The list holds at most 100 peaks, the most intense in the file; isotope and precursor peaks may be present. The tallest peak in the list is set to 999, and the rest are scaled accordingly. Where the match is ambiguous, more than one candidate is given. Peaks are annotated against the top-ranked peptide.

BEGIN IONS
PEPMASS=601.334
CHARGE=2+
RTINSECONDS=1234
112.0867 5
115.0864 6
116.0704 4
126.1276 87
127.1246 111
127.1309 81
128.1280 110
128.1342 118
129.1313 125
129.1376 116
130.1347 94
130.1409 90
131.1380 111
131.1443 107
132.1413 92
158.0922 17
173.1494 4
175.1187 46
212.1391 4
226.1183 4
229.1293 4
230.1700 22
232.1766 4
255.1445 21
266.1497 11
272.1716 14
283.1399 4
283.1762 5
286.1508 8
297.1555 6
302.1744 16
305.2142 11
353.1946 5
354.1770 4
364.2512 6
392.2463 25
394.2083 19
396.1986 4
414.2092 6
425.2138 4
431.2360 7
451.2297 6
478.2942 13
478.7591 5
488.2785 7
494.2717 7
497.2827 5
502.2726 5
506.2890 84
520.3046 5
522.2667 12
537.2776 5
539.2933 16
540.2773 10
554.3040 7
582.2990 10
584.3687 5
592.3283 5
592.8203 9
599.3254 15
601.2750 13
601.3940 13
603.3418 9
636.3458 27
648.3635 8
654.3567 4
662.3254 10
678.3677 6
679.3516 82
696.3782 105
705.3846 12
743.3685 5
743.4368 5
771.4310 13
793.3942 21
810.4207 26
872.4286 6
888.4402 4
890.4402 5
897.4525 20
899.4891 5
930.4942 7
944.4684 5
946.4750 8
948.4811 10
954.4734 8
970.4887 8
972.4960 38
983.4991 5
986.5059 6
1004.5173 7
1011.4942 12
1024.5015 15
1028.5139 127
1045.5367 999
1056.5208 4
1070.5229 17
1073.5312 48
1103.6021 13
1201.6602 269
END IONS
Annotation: 175.1187 y1; 272.1716 y2; 497.2827 y4; 554.3040 y5; 810.4207 y7; 392.2463 b1; 520.3046 b2; 648.3635 b3; 705.3846 b4; 930.4942 b6; 158.0922 y1-17; 255.1445 y2-17; 537.2776 y5-17; 793.3942 y7-17; 364.2512 a1; 592.3283 p-18^2; 592.8203 p-17^2; 1201.6602 p; 112.0867 R-17 immonium; 305.2142 intact tag; 126.1276 reporter ion; 127.1246 reporter ion; 127.1309 reporter ion; 128.1280 reporter ion; 128.1342 reporter ion; 129.1313 reporter ion; 129.1376 reporter ion; 130.1347 reporter ion; 130.1409 reporter ion; 131.1380 reporter ion; 131.1443 reporter ion; 132.1413 reporter ion
Likeliest peptide: (+304.21)-SQQGPQPR
Assignment confidence: 0.90
Modifications: a TMTpro tag on the N-terminus
Elemental formula: C44[13C]7H85N15[15N]2O16
Matched intensity: 47%
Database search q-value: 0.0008
From protein: Angiomotin-like protein 2 (Amotl2, Q8K371)
Taxon: Mus musculus
Order not shown by the fragments: P5-Q6

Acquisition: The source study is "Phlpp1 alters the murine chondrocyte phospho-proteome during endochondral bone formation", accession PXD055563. The sample was taken from Mus musculus. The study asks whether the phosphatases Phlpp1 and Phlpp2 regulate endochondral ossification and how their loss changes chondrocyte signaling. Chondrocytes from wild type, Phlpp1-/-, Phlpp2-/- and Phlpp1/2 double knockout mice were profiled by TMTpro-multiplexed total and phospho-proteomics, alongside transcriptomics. The sample: material: chondrocytes; extract: total protein (unenriched); fraction: 05. Enzymatic digestion was performed using trypsin. Note that the instrument was Orbitrap Fusion Lumos.